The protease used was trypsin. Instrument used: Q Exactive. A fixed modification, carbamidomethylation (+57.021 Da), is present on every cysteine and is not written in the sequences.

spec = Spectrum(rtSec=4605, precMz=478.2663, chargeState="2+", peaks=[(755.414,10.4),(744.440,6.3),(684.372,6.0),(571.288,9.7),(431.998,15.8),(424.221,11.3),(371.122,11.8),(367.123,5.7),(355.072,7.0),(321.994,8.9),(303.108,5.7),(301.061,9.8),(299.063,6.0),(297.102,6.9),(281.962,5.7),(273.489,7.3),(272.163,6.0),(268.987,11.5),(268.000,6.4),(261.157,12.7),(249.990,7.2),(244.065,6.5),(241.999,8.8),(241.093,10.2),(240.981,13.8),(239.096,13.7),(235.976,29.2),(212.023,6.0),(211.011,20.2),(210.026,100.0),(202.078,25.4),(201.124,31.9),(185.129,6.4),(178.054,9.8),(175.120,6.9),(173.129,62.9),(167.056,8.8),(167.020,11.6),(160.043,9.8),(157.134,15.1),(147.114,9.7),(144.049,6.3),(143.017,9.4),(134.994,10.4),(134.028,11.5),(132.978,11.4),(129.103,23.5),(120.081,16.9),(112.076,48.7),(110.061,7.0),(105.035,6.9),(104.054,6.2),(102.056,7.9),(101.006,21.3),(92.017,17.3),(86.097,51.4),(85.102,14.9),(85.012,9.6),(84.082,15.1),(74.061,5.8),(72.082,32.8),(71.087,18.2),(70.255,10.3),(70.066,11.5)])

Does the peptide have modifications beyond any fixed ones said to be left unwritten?
Nope.

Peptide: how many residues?
Its length is 8 residues.

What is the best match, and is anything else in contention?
{"SLALFYNK": "99%"}

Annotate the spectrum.
Imm-K-NH3 = 84.08, Imm-L/I = 86.10, Imm-F = 120.08, y1-H2O = 129.10, y1 = 147.11, a2 = 173.13, b2 = 201.12, y2 = 261.16, b3 = 272.16, y3 = 424.22, y4 = 571.29, y5 = 684.37, y6 = 755.41

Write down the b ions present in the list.
b2 and b3.

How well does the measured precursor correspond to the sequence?
The computed m/z is 478.2660; the error is therefore +0.6 ppm.

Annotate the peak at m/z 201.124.
The peak at m/z 201.124 is b2: the first 2 residues (SL), charge 1+.